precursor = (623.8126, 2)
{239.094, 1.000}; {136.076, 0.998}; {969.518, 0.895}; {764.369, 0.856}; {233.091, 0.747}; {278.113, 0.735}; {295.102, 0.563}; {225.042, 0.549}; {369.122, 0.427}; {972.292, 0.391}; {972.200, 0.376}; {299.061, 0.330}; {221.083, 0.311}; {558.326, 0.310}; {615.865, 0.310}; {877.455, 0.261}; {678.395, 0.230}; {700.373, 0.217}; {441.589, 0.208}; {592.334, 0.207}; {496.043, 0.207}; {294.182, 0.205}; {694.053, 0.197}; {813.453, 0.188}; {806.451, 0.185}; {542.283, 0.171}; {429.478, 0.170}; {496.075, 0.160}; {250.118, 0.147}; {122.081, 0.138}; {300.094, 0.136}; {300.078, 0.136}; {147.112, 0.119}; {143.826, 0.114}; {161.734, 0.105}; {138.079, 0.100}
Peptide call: YNYQQKQFK
Estimated confidence: confident
Modified residues: none
Monoisotopic mass: 1245.6142 Da
Precursor mass error: -2.9 ppm
Intensity explained: 30%
Bonds covered: 6 of 8
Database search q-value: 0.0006
Residues the ladder does not order: Q5-Q7
Matched peaks: 136.076 (imm Y); 969.518 (y7); 278.113 (b2); 678.395 (y5); 294.182 (y2); 806.451 (y6); 542.283 (y8^2); 250.118 (a2); 147.112 (y1)

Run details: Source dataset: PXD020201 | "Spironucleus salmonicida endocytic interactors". The sample was taken from Spironucleus salmonicida. Enzyme: trypsin. Spectra from Orbitrap Fusion Lumos.